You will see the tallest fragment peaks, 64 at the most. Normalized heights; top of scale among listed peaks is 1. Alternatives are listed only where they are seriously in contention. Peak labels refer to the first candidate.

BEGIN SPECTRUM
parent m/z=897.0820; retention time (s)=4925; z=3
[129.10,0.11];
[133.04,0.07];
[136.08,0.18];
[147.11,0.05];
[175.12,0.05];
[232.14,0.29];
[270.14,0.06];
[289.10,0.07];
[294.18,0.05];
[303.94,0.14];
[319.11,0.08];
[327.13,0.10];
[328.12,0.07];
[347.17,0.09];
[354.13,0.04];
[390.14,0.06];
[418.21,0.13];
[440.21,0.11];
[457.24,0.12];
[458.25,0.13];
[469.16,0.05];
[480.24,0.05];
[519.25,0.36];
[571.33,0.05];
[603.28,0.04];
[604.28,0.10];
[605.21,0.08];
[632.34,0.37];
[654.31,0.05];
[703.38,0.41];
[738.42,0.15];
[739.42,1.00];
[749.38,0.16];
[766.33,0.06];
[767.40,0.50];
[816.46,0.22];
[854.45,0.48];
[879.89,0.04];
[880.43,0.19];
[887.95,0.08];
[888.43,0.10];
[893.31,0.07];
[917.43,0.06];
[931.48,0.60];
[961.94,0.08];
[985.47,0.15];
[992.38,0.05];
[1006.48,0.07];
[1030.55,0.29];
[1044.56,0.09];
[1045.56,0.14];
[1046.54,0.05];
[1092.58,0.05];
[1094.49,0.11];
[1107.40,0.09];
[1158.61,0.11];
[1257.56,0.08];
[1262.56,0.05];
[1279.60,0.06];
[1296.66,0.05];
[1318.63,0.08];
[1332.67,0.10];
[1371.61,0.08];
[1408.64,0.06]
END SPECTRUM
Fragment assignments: 175.12 y_1 +R, 232.14 y_2 +G, 347.17 y_3 +D, 418.21 y_4 +A, 519.25 y_5 +T, 632.34 y_6 +L, 703.38 y_7 +A, 816.46 y_8 +L, 931.48 y_9 +D, 1030.55 y_10 +V, 1158.61 y_11 +Q, 1318.63 y_12 +C[Carbamidomethyl], 961.94 y_17(2+), 480.24 b_4, 654.31 b_6 +SS, 767.40 b_7 +L, 1094.49 b_10 +PDD, 1257.56 b_11 +Y, 1371.61 b_12 +N, 766.33 b_13(2+) +C[Carbamidomethyl], 879.89 b_15(2+) +QV, 457.24 y_9-H2O(2+), 749.38 b_7-H2O, 289.10 int(C[Carbamidomethyl]Q), 328.12 int(PDD), 133.04 imm(C(cam)), 136.08 imm(Y)
Proposed sequence: KSTYSSLPDDYNC[Carbamidomethyl]QVDLALTADGR
Certainty: 0.99
Close rivals: n/a
Precursor error: -3.6 ppm
Bond coverage: 17 of 23
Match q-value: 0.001
Taxon: Mus musculus
Peptide ends: one end was not made by the enzyme

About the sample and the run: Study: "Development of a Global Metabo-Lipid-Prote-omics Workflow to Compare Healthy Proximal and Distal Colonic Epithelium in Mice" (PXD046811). Organism(s): Mus musculus. Digestion was done with trypsin. The instrument was Q Exactive HF-X, and the fragmentation method was HCD.